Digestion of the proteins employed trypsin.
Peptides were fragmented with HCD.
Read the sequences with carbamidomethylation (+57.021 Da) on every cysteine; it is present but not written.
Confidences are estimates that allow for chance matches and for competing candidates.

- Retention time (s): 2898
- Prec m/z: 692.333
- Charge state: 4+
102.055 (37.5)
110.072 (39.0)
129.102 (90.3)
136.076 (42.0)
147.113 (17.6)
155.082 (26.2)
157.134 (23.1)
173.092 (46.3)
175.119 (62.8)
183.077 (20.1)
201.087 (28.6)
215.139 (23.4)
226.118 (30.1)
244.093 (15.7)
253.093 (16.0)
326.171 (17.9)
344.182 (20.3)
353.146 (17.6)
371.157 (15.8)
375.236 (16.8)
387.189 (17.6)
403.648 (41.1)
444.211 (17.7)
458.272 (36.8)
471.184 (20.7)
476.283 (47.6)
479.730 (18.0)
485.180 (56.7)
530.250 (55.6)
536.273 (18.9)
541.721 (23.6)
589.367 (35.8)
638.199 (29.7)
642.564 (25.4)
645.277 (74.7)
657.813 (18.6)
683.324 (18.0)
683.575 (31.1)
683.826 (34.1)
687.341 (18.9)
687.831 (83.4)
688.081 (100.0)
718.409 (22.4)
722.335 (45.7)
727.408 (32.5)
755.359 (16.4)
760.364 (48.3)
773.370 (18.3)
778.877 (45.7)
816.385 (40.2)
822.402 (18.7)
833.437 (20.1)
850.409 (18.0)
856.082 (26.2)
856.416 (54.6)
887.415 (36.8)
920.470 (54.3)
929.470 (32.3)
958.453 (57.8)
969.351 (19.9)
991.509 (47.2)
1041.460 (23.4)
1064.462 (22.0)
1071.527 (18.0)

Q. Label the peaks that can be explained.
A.
175.119 → y1 +R
530.250 → y4 +SMH
645.277 → y5 +D
773.370 → y6 +K
387.189 → y6 2+
887.415 → y7 +N
444.211 → y7 2+
958.453 → y8 +A
479.730 → y8 2+
1071.527 → y9 +I
536.273 → y9 2+
657.813 → y11 2+ +NE
722.335 → y12 2+ +E
778.877 → y13 2+ +L
760.364 → y19 3+
822.402 → y21 3+ +SV
856.082 → y22 3+ +T
201.087 → b2 +EA
755.359 → y6-H2O
183.077 → b2-H2O
371.157 → b4-H2O
1064.462 → b10-H2O
102.055 → a1
173.092 → a2
687.831 → precursor-H2O 4+
688.081 → precursor-NH3 4+
244.093 → int EN
253.093 → int HD
110.072 → immonium H
856.416 → y22 3+ isotope

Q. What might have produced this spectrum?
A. EATSVHDLNDKLENEIANKDSMHR
How sure: 99%
Other contenders: nothing close

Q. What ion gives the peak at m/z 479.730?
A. The ion y8 2+ gives the peak at m/z 479.730; it corresponds to the last 8 residues (ANKDSMHR), charge 2+.

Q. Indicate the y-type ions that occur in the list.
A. y1, y4, y5, y6, y7, y8, y9, y11, y12, y13, y19, y21 and y22.

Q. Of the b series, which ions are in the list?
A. b2.